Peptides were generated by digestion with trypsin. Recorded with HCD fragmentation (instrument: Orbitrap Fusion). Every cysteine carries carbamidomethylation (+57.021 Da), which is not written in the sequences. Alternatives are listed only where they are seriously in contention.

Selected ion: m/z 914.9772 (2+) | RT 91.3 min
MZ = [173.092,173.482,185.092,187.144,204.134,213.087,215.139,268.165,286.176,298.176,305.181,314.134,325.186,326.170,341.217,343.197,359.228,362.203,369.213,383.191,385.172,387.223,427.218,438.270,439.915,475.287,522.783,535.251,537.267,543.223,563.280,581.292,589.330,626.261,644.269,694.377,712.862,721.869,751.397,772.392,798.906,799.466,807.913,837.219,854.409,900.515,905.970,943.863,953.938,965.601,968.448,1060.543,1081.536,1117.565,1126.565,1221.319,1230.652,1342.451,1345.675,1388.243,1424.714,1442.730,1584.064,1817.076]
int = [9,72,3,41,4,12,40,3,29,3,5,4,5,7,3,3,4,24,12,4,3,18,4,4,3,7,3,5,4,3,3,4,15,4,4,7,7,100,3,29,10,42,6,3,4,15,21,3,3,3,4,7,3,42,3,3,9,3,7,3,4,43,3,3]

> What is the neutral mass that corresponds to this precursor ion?
It comes to 1827.940 Da, via (m/z − 1.00728) × 2.

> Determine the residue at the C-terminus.
Residue: lysine (K).

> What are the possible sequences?
1. TLATPDLGCTPINLGTGK (confident, 99%)

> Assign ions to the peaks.
173.092 internal AT
185.092 internal PD-CO
187.144 a(2)
204.134 y(2)
213.087 internal PD
215.139 b(2)
268.165 b(3)-H2O
286.176 b(3)
305.181 y(3)
314.134 internal TPD
325.186 internal PIN
326.170 internal PDL
341.217 internal INL
359.228 a(4)
362.203 y(4)
369.213 b(4)-H2O
383.191 internal PDLG
385.172 internal ATPD
387.223 b(4)
427.218 internal TPDL
438.270 internal PINL
475.287 y(5)
543.223 internal PDLGC
581.292 b(6)-H2O
589.330 y(6)
644.269 internal PDLGCT
694.377 b(7)-H2O
712.862 y(14)-H2O^2+
721.869 y(14)^2+
751.397 b(8)-H2O
772.392 y(15)^2+
798.906 y(16)-H2O^2+
799.466 y(8)
807.913 y(16)^2+
900.515 y(9)
905.970 parent-H2O^2+
1060.543 y(10)
1117.565 y(11)
1230.652 y(12)
1345.675 y(13)
1424.714 y(14)-H2O
1442.730 y(14)

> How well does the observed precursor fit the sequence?
Computed m/z 914.9773, giving -0.1 ppm error.